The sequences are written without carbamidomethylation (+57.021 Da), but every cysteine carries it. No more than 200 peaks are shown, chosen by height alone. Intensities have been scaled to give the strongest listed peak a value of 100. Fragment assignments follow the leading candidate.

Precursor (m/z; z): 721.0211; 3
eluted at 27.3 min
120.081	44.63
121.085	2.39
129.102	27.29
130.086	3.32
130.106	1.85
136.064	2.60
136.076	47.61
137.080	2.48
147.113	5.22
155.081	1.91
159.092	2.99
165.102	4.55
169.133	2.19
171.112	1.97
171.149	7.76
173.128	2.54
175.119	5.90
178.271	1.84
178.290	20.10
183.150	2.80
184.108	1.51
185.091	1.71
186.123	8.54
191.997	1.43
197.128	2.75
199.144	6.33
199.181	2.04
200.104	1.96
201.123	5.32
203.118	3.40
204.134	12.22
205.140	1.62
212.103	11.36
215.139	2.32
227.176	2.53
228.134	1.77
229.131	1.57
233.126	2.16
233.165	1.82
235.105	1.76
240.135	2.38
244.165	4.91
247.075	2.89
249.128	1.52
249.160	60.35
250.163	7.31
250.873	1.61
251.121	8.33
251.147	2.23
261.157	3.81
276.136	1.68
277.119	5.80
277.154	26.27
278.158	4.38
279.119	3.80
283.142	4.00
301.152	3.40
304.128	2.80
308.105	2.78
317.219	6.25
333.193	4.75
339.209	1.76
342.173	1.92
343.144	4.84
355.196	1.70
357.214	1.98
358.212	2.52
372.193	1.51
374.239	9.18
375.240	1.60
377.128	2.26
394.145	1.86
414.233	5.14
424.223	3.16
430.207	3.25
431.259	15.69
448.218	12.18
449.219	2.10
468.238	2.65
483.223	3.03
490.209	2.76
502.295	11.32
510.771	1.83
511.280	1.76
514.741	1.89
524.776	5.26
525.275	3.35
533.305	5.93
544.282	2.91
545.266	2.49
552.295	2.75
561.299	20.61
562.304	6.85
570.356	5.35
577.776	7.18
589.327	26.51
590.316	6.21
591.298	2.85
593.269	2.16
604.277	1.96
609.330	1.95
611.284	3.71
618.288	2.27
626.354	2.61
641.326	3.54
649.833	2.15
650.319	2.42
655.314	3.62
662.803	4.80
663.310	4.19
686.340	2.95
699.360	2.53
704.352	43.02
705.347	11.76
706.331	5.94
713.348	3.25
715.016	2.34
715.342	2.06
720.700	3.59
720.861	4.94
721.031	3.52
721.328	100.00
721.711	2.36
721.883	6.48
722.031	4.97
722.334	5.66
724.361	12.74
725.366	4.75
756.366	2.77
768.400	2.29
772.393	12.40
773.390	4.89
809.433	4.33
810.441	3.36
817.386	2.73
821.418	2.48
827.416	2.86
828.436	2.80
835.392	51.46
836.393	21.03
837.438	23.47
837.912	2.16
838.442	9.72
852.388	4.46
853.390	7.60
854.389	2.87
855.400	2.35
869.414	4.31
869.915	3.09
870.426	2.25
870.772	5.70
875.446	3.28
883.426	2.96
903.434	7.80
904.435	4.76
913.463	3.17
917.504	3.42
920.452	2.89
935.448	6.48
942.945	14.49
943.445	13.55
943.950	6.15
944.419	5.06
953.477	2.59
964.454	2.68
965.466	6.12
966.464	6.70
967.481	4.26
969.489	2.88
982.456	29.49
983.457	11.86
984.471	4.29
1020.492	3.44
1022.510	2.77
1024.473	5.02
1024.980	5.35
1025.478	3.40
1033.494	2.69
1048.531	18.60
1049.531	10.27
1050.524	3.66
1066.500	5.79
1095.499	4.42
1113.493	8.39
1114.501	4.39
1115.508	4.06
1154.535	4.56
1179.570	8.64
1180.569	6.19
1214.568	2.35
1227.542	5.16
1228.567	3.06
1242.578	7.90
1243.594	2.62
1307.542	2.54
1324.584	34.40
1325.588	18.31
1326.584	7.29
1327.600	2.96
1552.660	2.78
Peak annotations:
imm. F 120.081
imm. F iso1 121.085
y1-H2O 129.102
y1-NH3 130.086
y1-H2O iso1 130.106
imm. Y 136.076
imm. Y iso1 137.080
y1 147.113
internal-GL 171.112
internal-PN-CO 184.108
y2-H2O 186.123
y2 204.134
y2 iso1 205.140
internal-PN 212.103
internal-GGL 228.134
internal-MD 247.075
a2 249.160
a2 iso1 250.163
b2 277.154
b2 iso1 278.158
y3 317.219
internal-PNM 343.144
y4-NH3 357.214
y4 374.239
y4 iso1 375.240
y5-NH3 414.233
b3 424.223
y5 431.259
internal-FGKD 448.218
internal-FGKD iso1 449.219
y10-NH3++ 483.223
internal-PNMF 490.209
y6 502.295
b9++ 524.776
b9++ iso1 525.275
y7 589.327
b5 609.330
b11-NH3++ 655.314
y13++ 662.803
y13++ iso1 663.310
y8-H2O 686.340
y8 704.352
parent-H2O+++ 715.016
parent-NH3+++ 715.342
b6 724.361
b6 iso1 725.366
y9-H2O 817.386
y9 835.392
y9 iso1 836.393
b7 837.438
b7 iso1 838.442
y17++ 869.414
y17++ iso1 869.915
y18++ 942.945
y18++ iso1 943.445
y18++ iso2 943.950
y10-H2O 964.454
y10 982.456
y10 iso1 983.457
y19++ 1024.473
y19++ iso1 1024.980
y19++ iso2 1025.478
b9 1048.531
b9 iso1 1049.531
y11-H2O 1095.499
y11 1113.493
y11 iso1 1114.501
y11 iso2 1115.508
b10 1179.570
b10 iso1 1180.569
y12 1227.542
y13-NH3 1307.542
y13 1324.584
y13 iso1 1325.588
y13 iso2 1326.584
Ranking:
- IYFGKDIPNMFMDSAGGLGK - high, 99%
Elemental formula: C98H149N23O28S2
Precursor mass error: +1.4 ppm
From protein: Erlin-2 (Erlin2, Q8BFZ9)

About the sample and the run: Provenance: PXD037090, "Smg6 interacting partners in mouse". This sample is of Mus musculus origin. Proteins were cut into peptides with trypsin. The peptide ions were fragmented by HCD; the mass spectrometer was LTQ Orbitrap Elite.